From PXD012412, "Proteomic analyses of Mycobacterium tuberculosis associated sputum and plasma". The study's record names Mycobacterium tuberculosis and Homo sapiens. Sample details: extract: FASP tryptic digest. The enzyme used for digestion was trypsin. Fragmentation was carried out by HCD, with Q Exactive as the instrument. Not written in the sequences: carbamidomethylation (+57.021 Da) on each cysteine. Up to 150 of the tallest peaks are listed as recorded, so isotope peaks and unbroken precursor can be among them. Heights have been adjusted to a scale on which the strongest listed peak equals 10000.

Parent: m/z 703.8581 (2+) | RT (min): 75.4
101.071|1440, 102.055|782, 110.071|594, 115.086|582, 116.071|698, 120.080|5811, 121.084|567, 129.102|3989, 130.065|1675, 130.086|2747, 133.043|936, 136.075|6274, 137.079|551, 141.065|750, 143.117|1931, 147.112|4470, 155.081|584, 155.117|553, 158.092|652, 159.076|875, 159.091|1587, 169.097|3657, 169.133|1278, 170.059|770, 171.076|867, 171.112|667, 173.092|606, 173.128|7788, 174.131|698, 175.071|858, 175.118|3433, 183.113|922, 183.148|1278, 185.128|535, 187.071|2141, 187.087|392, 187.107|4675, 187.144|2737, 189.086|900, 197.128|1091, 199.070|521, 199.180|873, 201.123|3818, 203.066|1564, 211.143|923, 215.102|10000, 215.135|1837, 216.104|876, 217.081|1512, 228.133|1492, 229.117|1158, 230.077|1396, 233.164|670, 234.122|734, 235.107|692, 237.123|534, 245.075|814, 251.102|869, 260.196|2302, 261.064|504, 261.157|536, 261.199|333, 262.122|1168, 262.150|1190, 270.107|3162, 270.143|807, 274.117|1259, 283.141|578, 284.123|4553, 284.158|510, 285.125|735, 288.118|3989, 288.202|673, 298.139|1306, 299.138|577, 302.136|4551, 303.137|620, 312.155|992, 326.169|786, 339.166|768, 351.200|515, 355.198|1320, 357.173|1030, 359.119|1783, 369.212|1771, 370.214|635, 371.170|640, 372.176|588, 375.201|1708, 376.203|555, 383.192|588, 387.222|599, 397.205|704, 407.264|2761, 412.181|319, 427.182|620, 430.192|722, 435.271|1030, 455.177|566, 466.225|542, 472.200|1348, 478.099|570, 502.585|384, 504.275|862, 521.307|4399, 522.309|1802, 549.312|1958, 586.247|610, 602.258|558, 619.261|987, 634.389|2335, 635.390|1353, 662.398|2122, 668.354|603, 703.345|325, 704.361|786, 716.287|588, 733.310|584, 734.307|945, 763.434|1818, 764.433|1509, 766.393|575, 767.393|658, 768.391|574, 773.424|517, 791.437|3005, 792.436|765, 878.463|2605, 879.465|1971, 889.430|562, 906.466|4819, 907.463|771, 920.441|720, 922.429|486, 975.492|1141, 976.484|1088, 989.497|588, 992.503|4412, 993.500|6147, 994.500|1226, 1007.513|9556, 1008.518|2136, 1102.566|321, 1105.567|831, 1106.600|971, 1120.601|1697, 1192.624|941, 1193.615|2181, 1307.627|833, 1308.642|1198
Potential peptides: {"VDSLNDEINFLK": "99%"}
Elemental formula: C62H99N15O22
Matched intensity: 34%
Bonds covered: 10 of 11
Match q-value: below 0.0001
Source protein: Keratin, type II cytoskeletal 4 (KRT4, P19013)
Protein's organism: Homo sapiens
Observed mass: 1405.702 Da
Peak identities: 102.055 Imm-E, 120.080 Imm-F, 121.084 Imm-F M+1, 129.102 y1-H2O, 130.086 y1-NH3, 147.112 y1, 187.107 a2, 215.102 b2, 216.104 b2 M+1, 260.196 y2, 261.199 y2 M+1, 284.123 b3-H2O, 285.125 b3-H2O M+1, 302.136 b3, 303.137 b3 M+1, 359.119 internal NDE, 375.201 internal INF, 376.203 internal INF M+1, 397.205 b4-H2O, 407.264 y3, 430.192 internal DSLN, 472.200 internal LNDE, 504.275 y4-NH3, 521.307 y4, 522.309 y4 M+1, 634.389 y5, 635.390 y5 M+1, 763.434 y6, 764.433 y6 M+1, 878.463 y7, 879.465 y7 M+1, 992.503 y8, 1192.624 y10